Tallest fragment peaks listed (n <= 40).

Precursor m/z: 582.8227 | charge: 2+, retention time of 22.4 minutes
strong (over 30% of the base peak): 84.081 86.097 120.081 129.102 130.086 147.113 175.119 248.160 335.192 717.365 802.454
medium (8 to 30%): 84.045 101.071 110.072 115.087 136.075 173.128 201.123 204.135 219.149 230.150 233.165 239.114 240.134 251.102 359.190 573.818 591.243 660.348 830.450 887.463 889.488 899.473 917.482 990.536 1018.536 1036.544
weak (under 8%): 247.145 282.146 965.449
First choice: IFRNEGISTK
Estimated confidence: 0.99
Mods: none
Chemical formula: C51H85N15O16
Theoretical neutral mass: 1163.6299 Da
Error: +0.8 ppm
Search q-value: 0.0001
Observed mass: 1163.631 Da
Ions assigned: 84.045 is immonium E-H2O, 84.081 is immonium K-NH3, 86.097 is immonium L/I, 120.081 is immonium F, 129.102 is y1-H2O, 130.086 is y1-NH3, 147.113 is y1, 173.128 is IS-CO internal, 201.123 is IS internal, 230.150 is y2-H2O, 233.165 is a2, 248.160 is y2, 335.192 is y3, 359.190 is b6^2, 573.818 is prec-H2O^2, 660.348 is b5, 717.365 is b6, 802.454 is a7, 830.450 is b7, 887.463 is y8-NH3, 889.488 is a8, 899.473 is b8-H2O, 917.482 is b8, 990.536 is a9, 1018.536 is b9

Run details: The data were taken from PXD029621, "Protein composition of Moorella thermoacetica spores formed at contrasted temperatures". The sample analysed here came from Moorella thermoacetica ATCC 39073. Enzymatic digestion was performed using trypsin. Which instrument and fragmentation? Exactive Plus and HCD.